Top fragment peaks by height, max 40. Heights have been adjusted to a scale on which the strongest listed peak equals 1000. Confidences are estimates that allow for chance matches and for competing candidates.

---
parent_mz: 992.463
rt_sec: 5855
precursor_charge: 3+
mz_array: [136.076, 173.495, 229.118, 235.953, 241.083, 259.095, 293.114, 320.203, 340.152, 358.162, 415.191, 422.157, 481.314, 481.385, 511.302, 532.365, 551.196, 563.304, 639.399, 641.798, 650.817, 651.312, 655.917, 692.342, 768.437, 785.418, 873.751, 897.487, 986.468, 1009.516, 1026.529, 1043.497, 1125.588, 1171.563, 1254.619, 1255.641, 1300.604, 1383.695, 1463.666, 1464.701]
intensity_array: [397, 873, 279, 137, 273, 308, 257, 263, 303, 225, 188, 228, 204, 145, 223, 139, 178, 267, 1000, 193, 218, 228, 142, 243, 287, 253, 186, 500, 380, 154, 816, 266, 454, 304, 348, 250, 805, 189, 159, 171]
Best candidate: [Formyl]-VTEGTIREEQEYEEEVEEEPRPAAK - 0.85
Theoretical neutral mass: 2974.3680 Da
Cleavages seen: 14 of 24
Protein: Band 4.1-like protein 2 (EPB41L2, O43491)
Location: 762-786
Fragment ions:
  136.076 Y immonium
  229.118 b2
  241.083 int. EE-H2O
  259.095 int. EE
  293.114 int. EY
  320.203 y6 2+
  340.152 b3-H2O
  358.162 b3
  422.157 int. EYE
  551.196 int. EYEE
  563.304 y10 2+
  639.399 y6
  641.798 b11-H2O 2+
  650.817 b11 2+
  692.342 y12 2+
  768.437 y7
  785.418 b7
  897.487 y8
  986.468 prec-H2O 3+
  1026.529 y9
  1043.497 b9
  1125.588 y10
  1171.563 b10
  1254.619 y11
  1300.604 b11
  1383.695 y12
  1463.666 b12

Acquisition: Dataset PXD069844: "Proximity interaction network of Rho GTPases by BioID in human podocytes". Organism(s): Homo sapiens. Conditions of this sample: material: immortalized podocytes, streptavidin pulldown; treatment: BioID bait Cdc42; genotype: wild type. Proteolysis was carried out with trypsin. The instrument used was Orbitrap Fusion.